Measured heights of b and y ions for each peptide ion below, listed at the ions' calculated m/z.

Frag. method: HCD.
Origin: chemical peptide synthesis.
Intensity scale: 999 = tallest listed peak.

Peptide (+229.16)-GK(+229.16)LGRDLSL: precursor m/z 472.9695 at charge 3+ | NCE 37
132.102	999	y1
219.134	845	y2
287.192	384	b1
322.728	231	b2^2
379.270	538	b3^2
407.781	461	b4^2
485.832	231	b5^2
543.345	307	b6^2
565.858	384	y8^2
603.346	77	y5
643.403	77	b8^2
660.367	231	y6
773.452	231	y7

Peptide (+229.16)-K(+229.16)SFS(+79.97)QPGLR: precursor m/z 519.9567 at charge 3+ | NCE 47
175.119	999	y1
221.642	30	y4^2
288.203	40	y2
294.218	120	b1^2
337.734	230	b2^2
345.224	60	y3
411.268	190	b3^2
442.277	480	y4
570.336	80	y5
587.428	40	b1
674.460	10	b2

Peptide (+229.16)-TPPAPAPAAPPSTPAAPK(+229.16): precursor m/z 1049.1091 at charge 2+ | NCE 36
331.218	370	b1
376.276	100	y1
428.271	20	b2
473.328	999	y2
544.366	180	y3
547.824	180	y9^2
596.361	240	b4
615.403	20	y4
667.388	30	y12^2
712.456	370	y5
751.432	10	y14^2
764.450	130	b6
813.503	40	y6
835.477	10	y16^2
884.004	330	y17^2
900.535	30	y7
932.540	70	b8
997.588	60	y8
1003.577	150	b9
1094.641	310	y9
1165.678	30	y10
1333.768	40	y12

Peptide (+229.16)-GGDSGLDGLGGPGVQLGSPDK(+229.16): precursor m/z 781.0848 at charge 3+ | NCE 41
287.192	60	b1
294.681	90	y3^2
344.213	40	b2
376.276	999	y1
459.240	300	b3
491.303	120	y2
546.272	80	b4
588.355	699	y3
603.294	300	b5
675.387	200	y4
716.378	200	b6
732.409	500	y5
831.405	500	b7
845.493	210	y6
888.426	490	b8
1001.510	170	b9
1058.532	210	b10
1115.553	260	b11

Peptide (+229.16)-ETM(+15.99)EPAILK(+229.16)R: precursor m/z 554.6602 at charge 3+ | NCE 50
175.119	999	y1
266.692	20	y2^2
323.234	60	y3^2
359.213	619	b1
379.776	40	y4^2
415.295	20	y5^2
460.260	679	b2
463.821	759	y6^2
528.342	40	y7^2
532.377	60	y2
607.296	80	b3
736.339	100	b4
758.545	80	y4
829.582	100	y5
926.635	360	y6
1055.677	20	y7

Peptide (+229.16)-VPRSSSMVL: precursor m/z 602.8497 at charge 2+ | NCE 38
132.102	190	y1
231.170	280	y2
329.239	639	b1
335.216	70	b4^2
378.732	60	b5^2
422.248	230	b6^2
487.768	999	b7^2
537.302	719	b8^2
843.489	80	b6
876.461	799	y8
974.529	270	b7
1073.598	60	b8

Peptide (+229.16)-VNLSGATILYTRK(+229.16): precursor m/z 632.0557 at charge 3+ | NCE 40
266.692	749	y2^2
317.216	57	y3^2
329.239	465	b1
376.276	999	y1
398.748	91	y4^2
443.282	465	b2
455.290	79	y5^2
511.832	57	y6^2
532.377	375	y2
556.366	238	b3
562.355	79	y7^2
633.424	79	y3
643.398	272	b4
669.901	329	y10^2
700.419	500	b5
726.443	216	y11^2
759.946	125	b12^2
771.456	522	b6
783.464	636	y12^2
796.488	204	y4
872.504	715	b7
909.572	284	y5
985.588	238	b8
1022.656	148	y6
1098.672	193	b9
1123.704	193	y7
1194.741	79	y8
1251.762	329	y9
1338.794	488	y10
1451.878	91	y11

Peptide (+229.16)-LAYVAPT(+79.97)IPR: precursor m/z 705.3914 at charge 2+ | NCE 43
175.119	430	y1
272.172	519	y2
343.254	999	b1
385.256	120	y3
414.291	669	b2
577.355	899	b3
676.423	729	b4
747.460	659	b5